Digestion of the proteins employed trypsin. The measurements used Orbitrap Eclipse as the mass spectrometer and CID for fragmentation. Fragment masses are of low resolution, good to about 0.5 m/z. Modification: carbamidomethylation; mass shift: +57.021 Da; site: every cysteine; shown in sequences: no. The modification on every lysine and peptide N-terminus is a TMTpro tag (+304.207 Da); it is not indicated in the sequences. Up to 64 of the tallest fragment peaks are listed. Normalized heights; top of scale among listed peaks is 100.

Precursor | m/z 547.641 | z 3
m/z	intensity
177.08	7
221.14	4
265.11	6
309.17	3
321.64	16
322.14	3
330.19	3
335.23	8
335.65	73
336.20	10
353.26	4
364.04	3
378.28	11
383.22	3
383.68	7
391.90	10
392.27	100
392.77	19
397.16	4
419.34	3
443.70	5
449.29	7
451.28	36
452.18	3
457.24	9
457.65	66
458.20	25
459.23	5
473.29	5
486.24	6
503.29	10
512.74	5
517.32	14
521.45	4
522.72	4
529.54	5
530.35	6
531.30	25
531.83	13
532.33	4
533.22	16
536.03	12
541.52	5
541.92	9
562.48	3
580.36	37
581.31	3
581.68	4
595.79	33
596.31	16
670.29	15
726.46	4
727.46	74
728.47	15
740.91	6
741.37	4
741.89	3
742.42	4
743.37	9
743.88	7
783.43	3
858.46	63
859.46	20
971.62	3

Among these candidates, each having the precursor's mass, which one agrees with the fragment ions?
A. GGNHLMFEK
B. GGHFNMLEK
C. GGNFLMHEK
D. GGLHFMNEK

Choose A, GGNHLMFEK.

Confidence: 0.99
What each peak is: y1 451.28, y2 580.36, y3 727.46, y4 858.46, y5 971.62, y5(2+) 486.24, b2 419.34, b3 533.22, b4 670.29, b4(2+) 335.65, b5 783.43, b5(2+) 392.27, b6(2+) 457.65, b7(2+) 531.30, b8(2+) 595.79, precursor-H2O(3+) 541.92, y1 13C 452.18, y2 13C 581.31, y3 13C 728.47, y4 13C 859.46